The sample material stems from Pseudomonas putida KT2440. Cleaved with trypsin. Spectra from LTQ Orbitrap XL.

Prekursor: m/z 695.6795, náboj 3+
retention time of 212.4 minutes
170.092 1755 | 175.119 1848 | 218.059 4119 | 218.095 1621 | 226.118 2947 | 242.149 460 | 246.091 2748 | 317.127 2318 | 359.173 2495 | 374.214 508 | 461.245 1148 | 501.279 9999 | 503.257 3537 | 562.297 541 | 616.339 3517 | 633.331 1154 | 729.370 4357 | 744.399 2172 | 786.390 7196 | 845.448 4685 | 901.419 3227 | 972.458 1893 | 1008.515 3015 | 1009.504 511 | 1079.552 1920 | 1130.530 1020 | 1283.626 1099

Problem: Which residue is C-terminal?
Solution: Arginine, i.e. R.

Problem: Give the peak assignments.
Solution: 175.12 is y1+; 218.06 is b2+; 242.15 is int(LQ); 317.13 is b3+; 374.21 is y3+; 503.26 is y4+; 616.34 is y5+; 744.40 is y6+; 845.45 is y7+; 1008.52 is y8+; 1079.55 is y9+; 1283.63 is y11+

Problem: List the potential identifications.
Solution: GC(+57.02)VLMLQGFAYTQLEQAR
Probability: 99%
Could also be: none
Apparently also in the isolation window: NMITGAAQMDGAILVC(+57.02)SAADGPMPQTR (4+), giving 246.09 is b2+; 359.17 is b3+; 501.28 is y4+; 729.37 is y6+; 786.39 is y7+; 901.42 is y8+; 972.46 is y9+; 1130.53 is y11+